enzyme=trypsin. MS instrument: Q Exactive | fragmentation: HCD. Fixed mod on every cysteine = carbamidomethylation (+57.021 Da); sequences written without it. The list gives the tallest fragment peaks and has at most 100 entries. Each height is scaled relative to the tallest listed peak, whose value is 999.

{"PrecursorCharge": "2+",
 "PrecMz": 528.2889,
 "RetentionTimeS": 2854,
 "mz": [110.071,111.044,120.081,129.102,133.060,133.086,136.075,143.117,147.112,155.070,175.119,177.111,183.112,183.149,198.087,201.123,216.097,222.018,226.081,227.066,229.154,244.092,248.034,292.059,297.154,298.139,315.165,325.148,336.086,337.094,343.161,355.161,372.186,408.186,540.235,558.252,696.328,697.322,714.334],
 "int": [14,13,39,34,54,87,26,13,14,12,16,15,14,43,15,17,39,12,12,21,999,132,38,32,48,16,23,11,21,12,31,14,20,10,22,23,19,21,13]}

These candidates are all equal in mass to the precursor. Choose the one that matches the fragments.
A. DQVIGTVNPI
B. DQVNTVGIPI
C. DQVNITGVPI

Best fit: B

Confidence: firm
Peak labels: 183.11 [int(TV-H2O)], 201.12 [int(TV)], 216.10 [a2], 226.08 [b2-H2O], 227.07 [b2-NH3], 229.15 [y2], 244.09 [b2], 315.17 [a3], 325.15 [b3-H2O], 343.16 [b3], 372.19 [int(NTVG)], 540.24 [b5-H2O], 558.25 [b5], 696.33 [b7-H2O], 714.33 [b7]